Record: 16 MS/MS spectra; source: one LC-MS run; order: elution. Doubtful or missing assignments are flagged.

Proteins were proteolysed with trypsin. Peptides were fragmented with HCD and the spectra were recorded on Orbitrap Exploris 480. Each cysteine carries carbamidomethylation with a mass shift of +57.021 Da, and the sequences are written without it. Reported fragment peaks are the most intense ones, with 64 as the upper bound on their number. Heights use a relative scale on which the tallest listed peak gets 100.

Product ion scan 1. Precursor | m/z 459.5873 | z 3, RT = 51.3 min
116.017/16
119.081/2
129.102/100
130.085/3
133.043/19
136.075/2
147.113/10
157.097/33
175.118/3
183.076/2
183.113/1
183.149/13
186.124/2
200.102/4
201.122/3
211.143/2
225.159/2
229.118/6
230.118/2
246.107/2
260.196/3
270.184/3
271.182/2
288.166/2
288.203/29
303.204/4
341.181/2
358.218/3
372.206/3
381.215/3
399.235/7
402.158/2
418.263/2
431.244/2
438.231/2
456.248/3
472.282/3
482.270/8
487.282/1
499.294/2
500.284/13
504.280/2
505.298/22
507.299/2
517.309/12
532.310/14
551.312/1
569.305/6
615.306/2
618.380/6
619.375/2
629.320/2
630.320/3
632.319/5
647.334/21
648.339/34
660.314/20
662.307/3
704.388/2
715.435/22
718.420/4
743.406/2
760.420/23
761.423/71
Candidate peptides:
#1 RIETCPISGTIK isolated at M+2 [99%]
Peak annotations: y(1)-H2O = 129.102, y(1)-NH3 = 130.085, imm. C(cam) = 133.043, y(1) = 147.113, y(4)-NH3++ = 201.122, int. SGT = 246.107, y(2) = 260.196, y(7)++ = 358.218, b(3) = 399.235, y(4) = 418.263, y(8)++ = 438.231, int. PISGT = 456.248, b(4)-H2O = 482.270, y(5)-H2O = 487.282, b(4) = 500.284, y(5) = 505.298, y(6) = 618.380, a(5) = 632.319, b(5) = 660.314, y(7) = 715.435

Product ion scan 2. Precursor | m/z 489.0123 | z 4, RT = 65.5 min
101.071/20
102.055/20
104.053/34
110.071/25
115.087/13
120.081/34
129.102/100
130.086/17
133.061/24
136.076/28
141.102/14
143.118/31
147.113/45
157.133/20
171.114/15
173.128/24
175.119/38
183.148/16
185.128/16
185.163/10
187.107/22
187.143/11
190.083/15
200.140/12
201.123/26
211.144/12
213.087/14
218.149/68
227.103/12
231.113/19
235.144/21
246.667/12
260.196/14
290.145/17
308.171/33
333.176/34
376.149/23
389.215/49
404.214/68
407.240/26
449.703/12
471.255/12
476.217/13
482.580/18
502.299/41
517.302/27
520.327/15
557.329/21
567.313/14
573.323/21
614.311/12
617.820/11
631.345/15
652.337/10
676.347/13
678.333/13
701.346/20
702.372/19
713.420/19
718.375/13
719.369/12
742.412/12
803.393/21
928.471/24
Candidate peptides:
#1 GIHVICDKPLTSNLADAK isolated at M+1 [99%]
Peak annotations: imm. H = 110.071, y(1)-H2O = 129.102, y(1)-NH3 = 130.086, a(2) = 143.118, y(1) = 147.113, b(2) = 171.114, y(2)-H2O = 200.140, y(2)-NH3 = 201.123, y(2) = 218.149, b(3) = 308.171, y(3) = 333.176, y(4) = 404.214, b(4) = 407.240, y(5) = 517.302, b(5) = 520.327, b(10)++ = 567.313, y(6)-NH3 = 614.311, y(6) = 631.345, b(12)-H2O++ = 652.337, y(7)-NH3 = 701.346, y(7) = 718.375

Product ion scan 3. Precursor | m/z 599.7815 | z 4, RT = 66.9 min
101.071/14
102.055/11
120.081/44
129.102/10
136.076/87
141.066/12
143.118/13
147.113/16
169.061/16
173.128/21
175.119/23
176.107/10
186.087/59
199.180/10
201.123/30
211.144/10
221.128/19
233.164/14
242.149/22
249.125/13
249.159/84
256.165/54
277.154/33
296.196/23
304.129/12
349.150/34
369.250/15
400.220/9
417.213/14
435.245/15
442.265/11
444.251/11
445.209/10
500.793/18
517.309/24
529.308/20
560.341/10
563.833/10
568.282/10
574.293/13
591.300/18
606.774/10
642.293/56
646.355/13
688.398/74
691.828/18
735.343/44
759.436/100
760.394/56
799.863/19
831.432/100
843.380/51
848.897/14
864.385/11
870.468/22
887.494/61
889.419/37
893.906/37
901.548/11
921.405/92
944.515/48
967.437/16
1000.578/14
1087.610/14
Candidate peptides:
#1 ANYLFTSESVAEGHPDKVCDR isolated at M+1 [99%]
Peak annotations: imm. E = 102.055, imm. F = 120.081, imm. Y = 136.076, b(2)-NH3 = 169.061, y(1) = 175.119, b(2) = 186.087, b(3) = 349.150, y(7)++ = 445.209, y(10)++ = 606.774, y(11)++ = 642.293, y(12)++ = 691.828, y(13)++ = 735.343, y(14)++ = 799.863, y(15)++ = 843.380, y(7) = 889.419, y(16)++ = 893.906, y(17)++ = 967.437

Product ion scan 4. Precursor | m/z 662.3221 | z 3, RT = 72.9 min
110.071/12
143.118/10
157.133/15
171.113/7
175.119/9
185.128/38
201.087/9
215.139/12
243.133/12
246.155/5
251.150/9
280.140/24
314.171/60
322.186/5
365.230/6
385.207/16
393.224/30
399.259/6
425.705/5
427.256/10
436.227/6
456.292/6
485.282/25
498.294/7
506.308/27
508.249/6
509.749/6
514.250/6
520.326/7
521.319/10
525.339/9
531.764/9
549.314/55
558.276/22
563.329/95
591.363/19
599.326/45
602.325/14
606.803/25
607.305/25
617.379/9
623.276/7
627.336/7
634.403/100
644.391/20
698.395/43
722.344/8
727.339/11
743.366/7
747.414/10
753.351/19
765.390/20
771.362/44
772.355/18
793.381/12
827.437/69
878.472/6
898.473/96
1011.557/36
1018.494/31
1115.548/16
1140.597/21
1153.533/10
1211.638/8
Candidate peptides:
#1 DVRDPSTPPPQAVDEFGR isolated at M+2 [99%]
Peak annotations: y(1) = 175.119, b(8)-H2O++ = 425.705, y(4) = 508.249, y(9)++ = 509.749, b(10)++ = 531.764, y(10)++ = 558.276, y(11)++ = 606.803, y(11)++ iso1 = 607.305, y(5) = 623.276, y(6) = 722.344, a(7) = 743.366, b(7)-H2O = 753.351, b(7) = 771.362, y(7) = 793.381, y(9) = 1018.494, y(10) = 1115.548

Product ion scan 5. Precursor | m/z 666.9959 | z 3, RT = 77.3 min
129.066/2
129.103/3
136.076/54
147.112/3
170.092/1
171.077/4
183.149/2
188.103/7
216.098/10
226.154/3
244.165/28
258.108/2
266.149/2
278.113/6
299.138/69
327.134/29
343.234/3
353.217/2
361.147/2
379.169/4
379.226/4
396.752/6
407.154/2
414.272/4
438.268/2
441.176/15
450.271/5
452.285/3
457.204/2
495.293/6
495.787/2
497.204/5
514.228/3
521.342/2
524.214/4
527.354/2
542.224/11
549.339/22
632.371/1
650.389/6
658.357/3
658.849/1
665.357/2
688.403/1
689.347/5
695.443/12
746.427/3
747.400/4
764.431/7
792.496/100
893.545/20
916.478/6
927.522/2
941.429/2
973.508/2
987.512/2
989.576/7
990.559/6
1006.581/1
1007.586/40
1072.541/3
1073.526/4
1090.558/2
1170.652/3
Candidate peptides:
#1 GAEQAAADINAAGGIN[Deamidated]GEQIK [35%]
Peak annotations: b(2) = 129.066, y(1)-H2O = 129.103, y(1) = 147.112, b(3) = 258.108, b(5) = 457.204, y(6) = 689.347, y(9) = 916.478, b(10) = 941.429, y(10) = 987.512

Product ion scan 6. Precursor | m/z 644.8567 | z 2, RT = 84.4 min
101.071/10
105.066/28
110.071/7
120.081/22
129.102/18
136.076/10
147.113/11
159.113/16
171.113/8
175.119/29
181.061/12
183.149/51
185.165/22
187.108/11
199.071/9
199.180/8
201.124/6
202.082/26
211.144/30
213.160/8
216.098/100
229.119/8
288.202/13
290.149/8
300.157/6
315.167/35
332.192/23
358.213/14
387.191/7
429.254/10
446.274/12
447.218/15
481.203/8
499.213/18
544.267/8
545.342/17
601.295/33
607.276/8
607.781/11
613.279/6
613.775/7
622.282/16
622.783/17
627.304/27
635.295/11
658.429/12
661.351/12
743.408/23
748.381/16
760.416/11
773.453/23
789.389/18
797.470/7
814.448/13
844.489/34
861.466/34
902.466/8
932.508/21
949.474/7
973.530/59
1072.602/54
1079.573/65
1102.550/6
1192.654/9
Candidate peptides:
#1 SQVEADIVSAIR isolated at M+1 [90%]
Peak annotations: imm. Q = 101.071, y(1) = 175.119, b(2)-NH3 = 199.071, b(2) = 216.098, y(2) = 288.202, int. VEA = 300.157, b(3) = 315.167, y(4) = 446.274, y(5) = 545.342, y(6) = 658.429, y(7) = 773.453, y(8) = 844.489, y(9) = 973.530, y(10) = 1072.602

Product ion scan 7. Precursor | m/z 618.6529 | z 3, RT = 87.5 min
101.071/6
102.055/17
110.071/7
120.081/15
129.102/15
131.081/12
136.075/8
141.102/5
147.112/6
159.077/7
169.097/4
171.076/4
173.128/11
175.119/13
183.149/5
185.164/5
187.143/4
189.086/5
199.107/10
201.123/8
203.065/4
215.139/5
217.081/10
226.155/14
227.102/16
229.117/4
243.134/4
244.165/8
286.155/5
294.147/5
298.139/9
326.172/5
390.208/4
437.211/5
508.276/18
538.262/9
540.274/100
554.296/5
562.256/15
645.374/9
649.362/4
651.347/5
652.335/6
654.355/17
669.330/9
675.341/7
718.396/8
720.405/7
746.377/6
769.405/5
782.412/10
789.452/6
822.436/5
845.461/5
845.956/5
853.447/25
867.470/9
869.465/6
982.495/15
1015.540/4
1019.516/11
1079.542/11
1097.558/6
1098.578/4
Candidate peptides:
#1 SDLTEPLDLTQQSLHR isolated at M+1 [75%]
Peak annotations: imm. Q = 101.071, imm. E = 102.055, imm. H = 110.071, y(1) = 175.119, b(2) = 203.065, b(3)-H2O = 298.139, int. PLD = 326.172, y(9)-H2O++ = 540.274, y(11)++ = 654.355, y(13)++ = 769.405, y(7) = 869.465, y(9)-H2O = 1079.542, y(9) = 1097.558

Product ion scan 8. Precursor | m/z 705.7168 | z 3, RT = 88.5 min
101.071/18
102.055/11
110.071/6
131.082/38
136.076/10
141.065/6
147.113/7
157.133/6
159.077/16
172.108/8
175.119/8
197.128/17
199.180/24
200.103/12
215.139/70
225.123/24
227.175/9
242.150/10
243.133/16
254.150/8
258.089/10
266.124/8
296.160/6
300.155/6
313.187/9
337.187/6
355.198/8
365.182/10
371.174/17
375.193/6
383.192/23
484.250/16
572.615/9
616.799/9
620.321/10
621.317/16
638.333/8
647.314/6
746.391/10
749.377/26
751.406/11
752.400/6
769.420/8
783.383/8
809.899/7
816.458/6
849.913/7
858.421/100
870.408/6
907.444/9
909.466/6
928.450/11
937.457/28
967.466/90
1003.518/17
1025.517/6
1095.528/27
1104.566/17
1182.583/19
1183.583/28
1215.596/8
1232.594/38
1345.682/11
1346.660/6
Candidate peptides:
#1 QALQASGLIQTGSLVEHAYK isolated at M+1 [90%]
Peak annotations: a(1) = 101.071, imm. E = 102.055, imm. H = 110.071, imm. Y = 136.076, y(1) = 147.113, a(2) = 172.108, b(2) = 200.103, b(3)-NH3 = 296.160, b(3) = 313.187, y(6)-NH3++ = 365.182, y(5) = 647.314, b(8)-H2O = 751.406, b(8)-NH3 = 752.400, b(8) = 769.420, y(9) = 1003.518, y(10) = 1104.566, y(11)-NH3 = 1215.596

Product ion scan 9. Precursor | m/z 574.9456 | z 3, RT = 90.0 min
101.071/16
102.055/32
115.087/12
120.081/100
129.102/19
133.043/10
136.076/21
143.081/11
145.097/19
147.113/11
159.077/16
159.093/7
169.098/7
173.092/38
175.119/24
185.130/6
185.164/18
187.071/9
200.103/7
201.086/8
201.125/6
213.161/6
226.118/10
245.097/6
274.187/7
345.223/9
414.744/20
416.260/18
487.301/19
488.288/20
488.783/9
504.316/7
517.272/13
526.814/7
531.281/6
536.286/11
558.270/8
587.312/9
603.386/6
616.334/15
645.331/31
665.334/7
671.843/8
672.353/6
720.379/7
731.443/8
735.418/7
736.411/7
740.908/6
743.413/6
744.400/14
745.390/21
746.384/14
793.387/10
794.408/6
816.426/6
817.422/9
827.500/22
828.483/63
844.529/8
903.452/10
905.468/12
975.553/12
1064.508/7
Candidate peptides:
#1 AAGMGGIVCSAEEAAAVR isolated at M+3 [99%]
Peak annotations: imm. E = 102.055, a(2) = 115.087, imm. C(cam) = 133.043, b(2) = 143.081, y(1) = 175.119, b(3) = 200.103, y(2) = 274.187, y(3) = 345.223, y(4) = 416.260, y(5) = 487.301, b(7) = 558.270, y(7) = 745.390, y(8) = 816.426, y(9) = 903.452

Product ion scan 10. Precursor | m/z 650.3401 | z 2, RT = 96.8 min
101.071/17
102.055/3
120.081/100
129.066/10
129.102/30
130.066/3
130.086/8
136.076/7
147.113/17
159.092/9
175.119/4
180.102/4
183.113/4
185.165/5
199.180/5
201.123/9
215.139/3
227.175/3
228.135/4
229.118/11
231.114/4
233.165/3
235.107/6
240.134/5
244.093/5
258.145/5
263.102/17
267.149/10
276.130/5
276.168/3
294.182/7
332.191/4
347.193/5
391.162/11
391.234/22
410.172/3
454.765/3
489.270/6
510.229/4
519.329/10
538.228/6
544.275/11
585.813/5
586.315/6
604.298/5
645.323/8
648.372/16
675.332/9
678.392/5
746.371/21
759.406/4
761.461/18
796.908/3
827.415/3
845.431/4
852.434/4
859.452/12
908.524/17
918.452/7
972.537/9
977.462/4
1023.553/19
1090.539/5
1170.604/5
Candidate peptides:
#1 GAFDFIEKPFK isolated at M+1 [99%]
Peak annotations: a(2) = 101.071, imm. E = 102.055, imm. F = 120.081, b(2) = 129.066, y(1)-H2O = 129.102, y(1)-NH3 = 130.086, y(1) = 147.113, int. FD-CO = 235.107, int. EK-H2O = 240.134, int. EK = 258.145, int. FD = 263.102, y(2) = 294.182, b(4) = 391.162, y(3) = 391.234, int. FDF = 410.172, y(7)++ = 454.765, y(4) = 519.329, b(5) = 538.228, y(9)++ = 585.813, y(9)++ iso1 = 586.315, y(5) = 648.372, y(6) = 761.461, y(7) = 908.524, y(8) = 1023.553

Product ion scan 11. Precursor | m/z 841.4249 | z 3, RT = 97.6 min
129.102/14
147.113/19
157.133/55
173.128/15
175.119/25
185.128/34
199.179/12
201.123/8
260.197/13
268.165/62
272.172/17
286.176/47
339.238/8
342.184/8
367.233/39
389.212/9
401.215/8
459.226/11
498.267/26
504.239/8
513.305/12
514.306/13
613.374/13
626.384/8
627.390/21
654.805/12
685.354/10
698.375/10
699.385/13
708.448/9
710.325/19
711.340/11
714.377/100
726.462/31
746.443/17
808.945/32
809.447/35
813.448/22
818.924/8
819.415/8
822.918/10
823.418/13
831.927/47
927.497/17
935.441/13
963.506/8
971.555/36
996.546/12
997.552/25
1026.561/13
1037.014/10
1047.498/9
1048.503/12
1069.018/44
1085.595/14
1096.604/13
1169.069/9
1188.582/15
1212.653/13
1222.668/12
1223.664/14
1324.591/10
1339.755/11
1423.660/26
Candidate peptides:
#1 AITVPTLVM[Oxidation]HGDDDQVVPIDNAGK isolated at M+1 [90%]
Peak annotations: y(1)-H2O = 129.102, y(1) = 147.113, a(2) = 157.133, b(2) = 185.128, b(3)-H2O = 268.165, b(3) = 286.176, b(4)-H2O = 367.233, y(4) = 389.212, y(5) = 504.239, y(7) = 714.377, y(8) = 813.448, y(20)-CH4SO++ = 1037.014, y(20)++ = 1069.018, y(22)++ = 1169.069

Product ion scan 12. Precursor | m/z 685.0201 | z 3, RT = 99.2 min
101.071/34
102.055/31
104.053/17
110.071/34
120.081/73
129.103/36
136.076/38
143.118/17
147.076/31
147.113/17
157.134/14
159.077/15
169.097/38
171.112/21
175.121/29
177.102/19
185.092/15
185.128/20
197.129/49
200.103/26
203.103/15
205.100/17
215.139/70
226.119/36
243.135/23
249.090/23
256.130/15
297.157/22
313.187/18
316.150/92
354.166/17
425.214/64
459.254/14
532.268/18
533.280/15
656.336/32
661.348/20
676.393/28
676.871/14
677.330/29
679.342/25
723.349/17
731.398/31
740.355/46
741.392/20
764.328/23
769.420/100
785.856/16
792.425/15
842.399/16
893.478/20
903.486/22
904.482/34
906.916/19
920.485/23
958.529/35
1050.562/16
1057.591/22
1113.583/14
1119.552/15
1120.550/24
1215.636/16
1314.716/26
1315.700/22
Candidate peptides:
#1 TTAVSDAGLTNQTLFEVER isolated at M+1 [85%]
Peak annotations: imm. Q = 101.071, imm. E = 102.055, imm. F = 120.081, y(1) = 175.121, b(2)-H2O = 185.092, b(2) = 203.103, b(3)-H2O = 256.130, y(4) = 532.268, y(5) = 679.342, y(6) = 792.425, y(7) = 893.478

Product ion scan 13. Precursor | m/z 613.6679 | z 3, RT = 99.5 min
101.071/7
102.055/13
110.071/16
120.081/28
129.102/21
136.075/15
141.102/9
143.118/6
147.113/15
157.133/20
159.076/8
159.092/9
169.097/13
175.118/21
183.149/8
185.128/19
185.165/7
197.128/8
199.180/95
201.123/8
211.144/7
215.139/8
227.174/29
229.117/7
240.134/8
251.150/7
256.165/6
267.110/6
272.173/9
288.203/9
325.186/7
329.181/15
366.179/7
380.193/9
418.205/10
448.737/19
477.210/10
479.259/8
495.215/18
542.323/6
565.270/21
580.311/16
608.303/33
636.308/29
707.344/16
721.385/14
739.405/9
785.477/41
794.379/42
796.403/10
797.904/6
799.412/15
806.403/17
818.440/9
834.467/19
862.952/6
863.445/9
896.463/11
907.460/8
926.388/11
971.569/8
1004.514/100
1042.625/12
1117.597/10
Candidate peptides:
#1 LIEVEHLPLSAAFNER isolated at M+1 [99%]
Peak annotations: imm. E = 102.055, imm. H = 110.071, imm. F = 120.081, int. SA = 159.076, y(1) = 175.118, int. LP-CO = 183.149, a(2) = 199.180, int. LS = 201.123, int. LP = 211.144, b(2) = 227.174, int. EV = 229.117, int. HL = 251.150, int. EH = 267.110, int. VEH = 366.179, int. EHL = 380.193, y(3) = 418.205, int. VEHL = 479.259, int. EVEH = 495.215, y(4) = 565.270, y(5) = 636.308, y(6) = 707.344, b(6) = 721.385, y(7) = 794.379, y(14)++ = 806.403, b(7) = 834.467, y(15)++ = 862.952, y(8) = 907.460, y(9) = 1004.514, y(10) = 1117.597

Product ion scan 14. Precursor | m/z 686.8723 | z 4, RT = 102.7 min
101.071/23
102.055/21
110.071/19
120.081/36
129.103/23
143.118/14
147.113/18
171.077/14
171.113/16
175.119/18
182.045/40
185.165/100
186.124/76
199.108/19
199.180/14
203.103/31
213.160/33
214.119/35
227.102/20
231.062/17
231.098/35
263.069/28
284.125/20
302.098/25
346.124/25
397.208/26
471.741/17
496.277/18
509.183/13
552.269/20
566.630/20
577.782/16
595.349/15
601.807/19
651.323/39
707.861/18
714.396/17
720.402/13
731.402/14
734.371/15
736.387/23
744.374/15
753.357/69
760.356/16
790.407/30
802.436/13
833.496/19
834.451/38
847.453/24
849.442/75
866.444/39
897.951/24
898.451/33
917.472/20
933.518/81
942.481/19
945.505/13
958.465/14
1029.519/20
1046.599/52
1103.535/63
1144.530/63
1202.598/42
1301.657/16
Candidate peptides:
#1 NVVIDHGVVIPEGLVVGEDAELDAKR isolated at M+1 [90%]
Peak annotations: imm. E = 102.055, imm. H = 110.071, y(1) = 175.119, a(2) = 186.124, b(2) = 214.119, int. PEG = 284.125, int. GED = 302.098, int. IPEG = 397.208, int. PEGLV = 496.277, y(10)++ = 552.269, y(16)+++ = 566.630, int. PEGLVV = 595.349, y(11)++ = 601.807, y(6) = 731.402, y(14)++ = 736.387, y(7) = 802.436, b(8) = 834.451, y(16)++ = 849.442, y(8) = 917.472, b(9) = 933.518, b(10) = 1046.599, y(10) = 1103.535, y(11) = 1202.598, y(12) = 1301.657

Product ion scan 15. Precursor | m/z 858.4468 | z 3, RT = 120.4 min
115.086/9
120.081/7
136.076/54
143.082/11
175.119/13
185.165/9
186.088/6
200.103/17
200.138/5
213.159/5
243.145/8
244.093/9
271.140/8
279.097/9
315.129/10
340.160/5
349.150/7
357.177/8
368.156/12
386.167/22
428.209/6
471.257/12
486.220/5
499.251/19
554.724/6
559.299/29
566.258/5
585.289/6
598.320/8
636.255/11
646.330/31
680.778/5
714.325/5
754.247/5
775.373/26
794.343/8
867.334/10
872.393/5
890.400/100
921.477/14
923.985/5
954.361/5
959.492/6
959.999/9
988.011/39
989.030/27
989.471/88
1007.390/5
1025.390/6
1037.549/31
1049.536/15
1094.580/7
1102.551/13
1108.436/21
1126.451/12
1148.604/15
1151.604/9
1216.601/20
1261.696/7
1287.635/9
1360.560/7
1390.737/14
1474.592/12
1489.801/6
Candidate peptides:
#1 AAGADIVGAEDLVEIVQGGKIEFDR isolated at M+1 [99%]
Peak annotations: a(2) = 115.086, imm. F = 120.081, b(2) = 143.082, y(1) = 175.119, b(3) = 200.103, a(4) = 243.145, int. GAD = 244.093, b(4) = 271.140, int. AGAD = 315.129, int. GADI = 357.177, b(5)-H2O = 368.156, b(5) = 386.167, a(6) = 471.257, b(6) = 499.251, y(4) = 566.258, b(7) = 598.320, y(8) = 921.477, y(16)++ = 923.985, y(17)++ = 959.492, y(17)++ iso1 = 959.999, y(18)++ = 988.011, y(19)++ = 1037.549, y(9) = 1049.536, y(10) = 1148.604, y(21)++ = 1151.604, y(11) = 1261.696, y(12) = 1390.737, y(13) = 1489.801

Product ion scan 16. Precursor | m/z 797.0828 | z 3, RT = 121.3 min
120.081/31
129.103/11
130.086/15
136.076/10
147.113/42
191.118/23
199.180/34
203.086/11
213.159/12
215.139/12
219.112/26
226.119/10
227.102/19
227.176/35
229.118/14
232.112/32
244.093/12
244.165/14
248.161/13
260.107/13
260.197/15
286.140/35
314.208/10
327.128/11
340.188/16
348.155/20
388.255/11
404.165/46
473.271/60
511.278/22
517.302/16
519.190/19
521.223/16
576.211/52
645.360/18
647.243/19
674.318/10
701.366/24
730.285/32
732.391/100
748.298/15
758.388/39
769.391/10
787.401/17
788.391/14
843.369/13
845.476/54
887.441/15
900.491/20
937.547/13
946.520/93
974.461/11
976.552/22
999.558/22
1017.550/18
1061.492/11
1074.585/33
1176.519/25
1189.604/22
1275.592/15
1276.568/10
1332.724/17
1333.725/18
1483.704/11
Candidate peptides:
#1 ILSMVDGAIVLVDSSEGPMPQTK isolated at M+2 [99%]
Peak annotations: y(1)-H2O = 129.103, y(1)-NH3 = 130.086, y(1) = 147.113, a(2) = 199.180, b(2) = 227.176, int. DGA = 244.093, y(2) = 248.161, b(3) = 314.208, y(4) = 473.271, y(6) = 701.366, y(7) = 758.388, b(8)-H2O = 769.391, b(8) = 787.401, b(9) = 900.491, y(9) = 974.461, b(10) = 999.558, y(10) = 1061.492, y(11) = 1176.519, y(12) = 1275.592